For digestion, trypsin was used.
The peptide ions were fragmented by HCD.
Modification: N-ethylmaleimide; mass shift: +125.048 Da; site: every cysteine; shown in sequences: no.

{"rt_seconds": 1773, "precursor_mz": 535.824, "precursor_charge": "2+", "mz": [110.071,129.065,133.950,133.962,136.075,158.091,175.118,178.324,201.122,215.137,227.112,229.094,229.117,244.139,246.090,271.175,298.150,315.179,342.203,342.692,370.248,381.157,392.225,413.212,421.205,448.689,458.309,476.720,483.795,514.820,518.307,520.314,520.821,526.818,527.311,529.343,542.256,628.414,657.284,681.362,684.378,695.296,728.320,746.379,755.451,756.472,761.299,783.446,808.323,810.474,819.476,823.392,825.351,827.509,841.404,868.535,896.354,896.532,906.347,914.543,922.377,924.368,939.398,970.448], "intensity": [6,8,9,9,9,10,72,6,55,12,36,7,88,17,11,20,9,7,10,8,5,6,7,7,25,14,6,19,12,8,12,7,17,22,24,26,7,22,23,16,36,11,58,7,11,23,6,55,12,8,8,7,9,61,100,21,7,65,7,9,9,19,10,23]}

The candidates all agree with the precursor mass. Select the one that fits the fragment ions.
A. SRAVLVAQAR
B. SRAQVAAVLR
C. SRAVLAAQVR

The answer is B.

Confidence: 0.99
Assigned peaks:
mz,ion
158.09,y1-NH3
175.12,y1
227.11,b2-NH3
244.14,b2
271.18,y2-NH3
298.15,b3-NH3
315.18,b3
342.69,b7++
370.25,y3-NH3
392.23,b8++
458.31,y4
483.80,y9-NH3++
526.82,parent-H2O++
527.31,parent-NH3++
529.34,y5
628.41,y6
684.38,b7
755.45,a8
756.47,y7
783.45,b8
810.47,y8-NH3
827.51,y8
868.54,a9
896.53,b9